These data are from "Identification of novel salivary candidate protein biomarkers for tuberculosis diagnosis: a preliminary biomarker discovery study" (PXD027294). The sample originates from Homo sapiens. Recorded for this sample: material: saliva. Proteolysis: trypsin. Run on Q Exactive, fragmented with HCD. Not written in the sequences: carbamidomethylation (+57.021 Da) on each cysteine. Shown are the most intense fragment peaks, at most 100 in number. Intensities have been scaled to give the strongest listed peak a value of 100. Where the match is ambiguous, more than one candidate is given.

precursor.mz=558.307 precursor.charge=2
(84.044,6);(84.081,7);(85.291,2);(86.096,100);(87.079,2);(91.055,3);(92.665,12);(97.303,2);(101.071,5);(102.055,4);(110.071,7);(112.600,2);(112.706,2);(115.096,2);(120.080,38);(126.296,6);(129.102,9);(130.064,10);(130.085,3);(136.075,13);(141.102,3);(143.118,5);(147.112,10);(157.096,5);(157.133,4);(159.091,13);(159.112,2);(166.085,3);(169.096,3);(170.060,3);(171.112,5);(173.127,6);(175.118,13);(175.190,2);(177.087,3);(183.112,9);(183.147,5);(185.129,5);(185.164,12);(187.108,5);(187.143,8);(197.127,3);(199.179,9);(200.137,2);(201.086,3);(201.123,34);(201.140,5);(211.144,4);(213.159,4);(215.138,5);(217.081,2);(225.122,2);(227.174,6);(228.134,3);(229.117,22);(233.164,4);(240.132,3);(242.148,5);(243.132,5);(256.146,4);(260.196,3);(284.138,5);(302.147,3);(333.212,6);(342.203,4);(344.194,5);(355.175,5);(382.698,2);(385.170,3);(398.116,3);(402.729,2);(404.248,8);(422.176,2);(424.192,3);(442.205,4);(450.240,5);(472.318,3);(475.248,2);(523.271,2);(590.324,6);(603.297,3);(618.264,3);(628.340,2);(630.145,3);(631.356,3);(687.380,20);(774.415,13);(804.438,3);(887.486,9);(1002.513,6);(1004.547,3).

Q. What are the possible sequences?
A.
1) LDLSPWASVK | very high, 99%

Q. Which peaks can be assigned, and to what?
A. y1 +K 147.11, y3 +SV 333.21, y4 +A 404.25, y5 +W 590.32, y6 +P 687.38, y6^2+ 344.19, y7 +S 774.42, y8 +L 887.49, y9 +D 1002.51, b2 +LD 229.12, b3 +L 342.20, y1-H2O 129.10, y1-NH3 130.09, a2 201.12, internal SV-CO 159.11, internal SV-H2O 169.10, internal SV 187.11, internal PW 284.14, internal PWA 355.18, internal SPWA 442.21, immonium K-NH3 84.08, immonium L/I 86.10, immonium W 159.09

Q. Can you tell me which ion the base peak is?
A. Ion: immonium L/I. m/z: 86.096. Corresponds to the immonium ion of leucine or isoleucine.

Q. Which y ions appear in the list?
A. y1, y3, y4, y5, y6, y7, y8 and y9.

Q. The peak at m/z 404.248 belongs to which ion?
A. At m/z 404.248: y4, corresponding to the last 4 residues (ASVK), charge 1+.